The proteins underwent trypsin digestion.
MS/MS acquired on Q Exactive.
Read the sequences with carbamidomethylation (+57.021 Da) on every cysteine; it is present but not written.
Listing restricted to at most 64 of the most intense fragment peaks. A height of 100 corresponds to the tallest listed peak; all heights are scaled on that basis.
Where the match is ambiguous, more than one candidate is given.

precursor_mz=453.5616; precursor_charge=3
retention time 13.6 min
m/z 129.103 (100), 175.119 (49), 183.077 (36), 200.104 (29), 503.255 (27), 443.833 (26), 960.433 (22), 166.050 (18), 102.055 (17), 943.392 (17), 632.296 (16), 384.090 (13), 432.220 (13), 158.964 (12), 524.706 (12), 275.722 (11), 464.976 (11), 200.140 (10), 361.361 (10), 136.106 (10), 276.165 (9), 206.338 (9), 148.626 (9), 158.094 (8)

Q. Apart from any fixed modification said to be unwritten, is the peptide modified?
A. Negative.

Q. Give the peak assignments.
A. y1 +R = 175.119, y3 +QE = 432.220, y4 +A = 503.255, y5 +E = 632.296, y8 +AEQ = 960.433, b2 +AQ = 200.104, y1-NH3 = 158.094, b2-NH3 = 183.077, internal AK = 200.140, Imm-E = 102.055

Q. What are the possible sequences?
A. AQAKAEQEAQER
How sure: firm, 99%
Alternative assignments: none close

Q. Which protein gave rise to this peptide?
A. Treponemal membrane protein A (tmpA, P29721, Treponema phagedenis), residues 26 to 37; it is shared, with other genes numbering 1.

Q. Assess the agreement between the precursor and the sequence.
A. Against the calculated m/z of 453.5601, the error is +3.2 ppm.

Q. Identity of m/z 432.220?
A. The m/z 432.220 peak is y3, meaning the last 3 residues (QER), charge 1+.

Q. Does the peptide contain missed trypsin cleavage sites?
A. Cleavage was missed after K4, for a total of 1.